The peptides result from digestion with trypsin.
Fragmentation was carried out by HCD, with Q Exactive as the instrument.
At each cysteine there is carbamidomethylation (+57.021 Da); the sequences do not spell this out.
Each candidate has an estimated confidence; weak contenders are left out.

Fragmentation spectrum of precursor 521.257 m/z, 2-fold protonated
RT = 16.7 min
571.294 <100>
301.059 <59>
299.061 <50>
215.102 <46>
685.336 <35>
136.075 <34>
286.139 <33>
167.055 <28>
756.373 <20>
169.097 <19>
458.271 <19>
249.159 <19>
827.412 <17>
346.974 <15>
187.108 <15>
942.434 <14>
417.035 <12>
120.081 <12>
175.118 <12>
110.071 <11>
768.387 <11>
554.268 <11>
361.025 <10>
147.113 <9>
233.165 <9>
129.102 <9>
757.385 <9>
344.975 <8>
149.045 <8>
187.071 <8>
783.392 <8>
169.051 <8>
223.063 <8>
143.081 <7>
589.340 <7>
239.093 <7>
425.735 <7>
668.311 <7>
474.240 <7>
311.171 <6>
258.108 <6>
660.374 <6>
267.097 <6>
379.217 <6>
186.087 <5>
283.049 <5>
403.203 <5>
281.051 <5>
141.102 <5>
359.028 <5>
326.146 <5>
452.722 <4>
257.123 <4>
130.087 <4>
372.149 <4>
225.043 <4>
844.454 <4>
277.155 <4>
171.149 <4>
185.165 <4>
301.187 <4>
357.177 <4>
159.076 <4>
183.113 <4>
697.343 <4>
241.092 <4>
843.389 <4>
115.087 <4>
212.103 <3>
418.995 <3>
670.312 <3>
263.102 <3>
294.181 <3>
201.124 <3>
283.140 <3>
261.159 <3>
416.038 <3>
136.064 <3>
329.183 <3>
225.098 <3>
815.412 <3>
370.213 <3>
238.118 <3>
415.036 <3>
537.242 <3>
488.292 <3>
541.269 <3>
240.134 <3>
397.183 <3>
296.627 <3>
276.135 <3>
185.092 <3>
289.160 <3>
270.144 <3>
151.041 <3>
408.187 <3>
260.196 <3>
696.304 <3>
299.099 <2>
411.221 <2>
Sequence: VDAANPANNR, almost certain, 99%
Molecular formula: C41H68N16O16
Calculated mass: 1040.4999 Da
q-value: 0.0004
Precursor neutral mass: 1040.499 Da
Order taken from the database: none
Assigned peaks:
y5 571.294
b2 215.102
y6 685.336
b3 286.139
y7 756.373
y8 827.412
a2 187.108
y9 942.434
y1 175.118
y5-NH3 554.268
y6-NH3 668.311
y4 474.240
DAA internal 258.108
y3 403.203
AAN internal 257.123
DAAN internal 372.149
b4 357.177
ANP internal 283.140
a4 329.183
NPAN internal 397.183
y2 289.160